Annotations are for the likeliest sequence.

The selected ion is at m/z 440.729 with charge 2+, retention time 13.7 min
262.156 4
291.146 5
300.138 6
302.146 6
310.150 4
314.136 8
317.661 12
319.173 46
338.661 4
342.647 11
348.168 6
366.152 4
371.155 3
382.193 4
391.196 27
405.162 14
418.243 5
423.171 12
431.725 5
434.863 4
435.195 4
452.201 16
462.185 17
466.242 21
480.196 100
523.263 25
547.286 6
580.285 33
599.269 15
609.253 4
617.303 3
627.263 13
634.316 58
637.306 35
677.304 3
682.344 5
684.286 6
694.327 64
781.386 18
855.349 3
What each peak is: 418.243 [y3 +KDR], 547.286 [y4 +E], 634.316 [y5 +S], 317.661 [y5++], 781.386 [y6 +F], 391.196 [y6++], 382.193 [y6-H2O++], 431.725 [precursor-H2O++]
Ranking:
- VFSEKDR 95%
Elemental formula: C38H61N11O13; Monoisotopic mass: 879.4450 Da; Share of listed intensity explained: 21%; Bond coverage: 4 of 6; Protein match: PrkA protein (prkA, Q1D060); Protein's organism: Myxococcus xanthus; Precursor neutral mass: 879.443 Da; Termini: one end was not made by the enzyme; Stretches of unproven order: K5-R7

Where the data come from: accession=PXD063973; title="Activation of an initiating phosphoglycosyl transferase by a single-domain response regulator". The sample derives from Myxococcus xanthus DK 1622. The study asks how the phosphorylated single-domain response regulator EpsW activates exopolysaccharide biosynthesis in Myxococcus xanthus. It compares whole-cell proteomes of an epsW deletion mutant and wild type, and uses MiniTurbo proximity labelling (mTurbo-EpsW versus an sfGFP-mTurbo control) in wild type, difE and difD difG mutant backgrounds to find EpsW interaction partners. Conditions of this sample: strain: DK1622 background; material: cells. Digestion protease: trypsin. Fragmentation was carried out by HCD, with Orbitrap Exploris 480 as the instrument.